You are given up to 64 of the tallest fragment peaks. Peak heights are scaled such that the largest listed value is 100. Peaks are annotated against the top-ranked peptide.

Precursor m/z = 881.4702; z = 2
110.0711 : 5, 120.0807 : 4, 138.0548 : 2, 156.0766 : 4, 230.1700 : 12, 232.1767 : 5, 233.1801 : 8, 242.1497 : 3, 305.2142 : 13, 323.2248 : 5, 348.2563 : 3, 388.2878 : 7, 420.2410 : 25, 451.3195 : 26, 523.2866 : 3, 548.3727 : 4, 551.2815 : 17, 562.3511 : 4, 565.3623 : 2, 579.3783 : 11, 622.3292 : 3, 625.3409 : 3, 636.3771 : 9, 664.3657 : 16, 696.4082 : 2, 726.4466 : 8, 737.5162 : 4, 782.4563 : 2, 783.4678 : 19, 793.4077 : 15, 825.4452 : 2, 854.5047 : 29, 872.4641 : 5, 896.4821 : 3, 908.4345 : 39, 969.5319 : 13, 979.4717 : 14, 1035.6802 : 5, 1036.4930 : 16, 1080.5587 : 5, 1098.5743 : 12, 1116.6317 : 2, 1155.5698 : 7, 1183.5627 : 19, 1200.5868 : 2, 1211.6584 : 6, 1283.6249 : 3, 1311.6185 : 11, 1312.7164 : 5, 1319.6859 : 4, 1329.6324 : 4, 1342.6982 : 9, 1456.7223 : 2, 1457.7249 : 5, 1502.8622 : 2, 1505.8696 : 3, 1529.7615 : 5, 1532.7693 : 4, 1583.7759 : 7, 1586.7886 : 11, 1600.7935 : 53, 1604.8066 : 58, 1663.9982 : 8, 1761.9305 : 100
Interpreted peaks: immonium F = 120.08, tag ion = 305.21, b1 = 420.24, y1 = 451.32, a2 = 523.29, b2 = 551.28, y2-NH3 = 562.35, y2 = 579.38, a3 = 636.38, b3 = 664.37, y3 = 726.45, y4 = 783.47, b4 = 793.41, y5 = 854.50, precursor-H2O++ = 872.46, b5 = 908.43, y6 = 969.53, b6 = 979.47, b7 = 1036.49, y7-H2O = 1080.56, y7 = 1098.57, a8 = 1155.57, b8 = 1183.56, y8 = 1211.66, a9 = 1283.62, b9 = 1311.62, y9 = 1342.70, precursor = 1761.93
Possible peptides: {"(tmtpro)-DMIEDAGFQK(tmtpro)": "near certain, 99%"}
Modified residues: a TMTpro tag on the N-terminus and a TMTpro tag on K10
Molecular formula: C65[13C]14H126N14[15N]4O24S
Matched intensity: 64%
Bonds covered: 9 of 9
Taxon: Rattus norvegicus
Neutral mass: 1760.926 Da

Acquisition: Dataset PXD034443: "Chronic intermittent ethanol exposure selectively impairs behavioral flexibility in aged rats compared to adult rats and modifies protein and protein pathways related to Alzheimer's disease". The analysed material came from Rattus norvegicus. Sample conditions: material: hippocampus; time: aged (70 weeks old at start); tmt mix: ethanol gavage and water gavage rats; fraction: 19. The sample was digested using trypsin. Instrument used: Q Exactive HF.